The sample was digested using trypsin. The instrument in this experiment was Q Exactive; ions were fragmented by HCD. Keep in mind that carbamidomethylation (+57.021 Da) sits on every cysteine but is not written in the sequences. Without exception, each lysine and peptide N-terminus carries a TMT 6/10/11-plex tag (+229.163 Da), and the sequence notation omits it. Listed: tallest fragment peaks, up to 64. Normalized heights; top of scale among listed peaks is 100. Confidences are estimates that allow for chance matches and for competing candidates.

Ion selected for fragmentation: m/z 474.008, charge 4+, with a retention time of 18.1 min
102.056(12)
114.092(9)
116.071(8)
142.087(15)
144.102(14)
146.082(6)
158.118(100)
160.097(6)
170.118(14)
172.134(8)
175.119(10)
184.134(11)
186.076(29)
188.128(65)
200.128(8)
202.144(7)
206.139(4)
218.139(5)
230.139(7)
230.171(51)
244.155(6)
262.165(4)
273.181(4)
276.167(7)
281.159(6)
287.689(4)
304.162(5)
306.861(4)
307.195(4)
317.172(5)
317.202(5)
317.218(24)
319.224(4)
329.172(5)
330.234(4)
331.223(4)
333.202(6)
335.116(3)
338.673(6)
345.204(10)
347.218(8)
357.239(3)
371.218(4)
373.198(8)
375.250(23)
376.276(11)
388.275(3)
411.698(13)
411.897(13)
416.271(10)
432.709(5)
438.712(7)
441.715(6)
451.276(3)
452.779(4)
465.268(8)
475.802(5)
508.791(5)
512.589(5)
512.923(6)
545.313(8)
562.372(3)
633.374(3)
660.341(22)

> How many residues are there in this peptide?
12 residues in total.

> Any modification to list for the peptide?
No modification to report.

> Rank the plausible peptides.
SVEDAEDRETRK
P(correct): 99%
Other contenders: none in contention

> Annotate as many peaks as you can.
102.056 [imm(E)], 230.171 [cleaved tag], 306.861 [y5+++], 307.195 [y5+++ M+1], 317.202 [b1+], 317.218 [y3++], 345.204 [y6+++], 376.276 [y1+], 388.275 [a2+], 411.897 [y8+++], 416.271 [b2+], 451.276 [y5-NH3++], 508.791 [y6-NH3++], 545.313 [b3+], 660.341 [b4+]

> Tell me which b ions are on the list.
b1, b2, b3 and b4.

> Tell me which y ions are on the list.
y1, y3, y5, y6 and y8.